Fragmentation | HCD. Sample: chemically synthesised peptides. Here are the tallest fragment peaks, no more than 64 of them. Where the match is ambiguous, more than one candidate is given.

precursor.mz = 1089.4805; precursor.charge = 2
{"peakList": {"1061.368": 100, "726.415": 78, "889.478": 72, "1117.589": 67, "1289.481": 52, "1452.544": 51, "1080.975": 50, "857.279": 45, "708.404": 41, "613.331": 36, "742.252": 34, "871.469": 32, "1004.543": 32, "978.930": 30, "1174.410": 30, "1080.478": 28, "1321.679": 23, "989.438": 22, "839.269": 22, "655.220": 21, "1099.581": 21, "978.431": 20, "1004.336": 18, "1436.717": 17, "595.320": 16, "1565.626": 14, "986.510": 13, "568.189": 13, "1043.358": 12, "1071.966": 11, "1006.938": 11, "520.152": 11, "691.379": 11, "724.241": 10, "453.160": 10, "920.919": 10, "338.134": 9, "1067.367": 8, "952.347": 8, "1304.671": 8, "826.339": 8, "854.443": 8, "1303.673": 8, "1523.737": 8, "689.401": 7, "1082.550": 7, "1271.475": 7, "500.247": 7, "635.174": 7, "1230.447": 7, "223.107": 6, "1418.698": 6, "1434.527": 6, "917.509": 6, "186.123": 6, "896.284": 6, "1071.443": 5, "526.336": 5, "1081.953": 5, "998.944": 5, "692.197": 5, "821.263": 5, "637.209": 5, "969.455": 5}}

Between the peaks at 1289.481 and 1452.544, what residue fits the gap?
That is a gap of 163.063, so it matches tyrosine (Y) (residue mass 163.063).

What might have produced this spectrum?
EAGKNLLYDLGFDSSDDDGF - almost certain

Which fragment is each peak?
y10 (1061.368) | b7 (726.415) | b8 (889.478) | b10 (1117.589) | y12 (1289.481) | y13 (1452.544) | precursor-NH3^2 (1080.975) | y8 (857.279) | b7-H2O (708.404) | b6 (613.331) | y7 (742.252) | b8-H2O (871.469) | b18^2 iso1 (978.930) | precursor-H2O^2 (1080.478) | b12 (1321.679) | y18^2 (989.438) | y8-H2O (839.269) | y6 (655.220) | b10-H2O (1099.581) | b18^2 (978.431) | b13 (1436.717) | b6-H2O (595.320) | y14 (1565.626) | y5 (568.189) | y10-H2O (1043.358) | b19^2 (1006.938) | y7-H2O (724.241) | y4 (453.160) | b17^2 (920.919) | y3 (338.134) | b12-H2O iso1 (1304.671) | b12-H2O (1303.673) | b14 (1523.737) | y12-H2O (1271.475) | b5 (500.247) | y2 (223.107) | b13-H2O (1418.698) | y13-H2O (1434.527) | int. GK (186.123) | y6-H2O (637.209)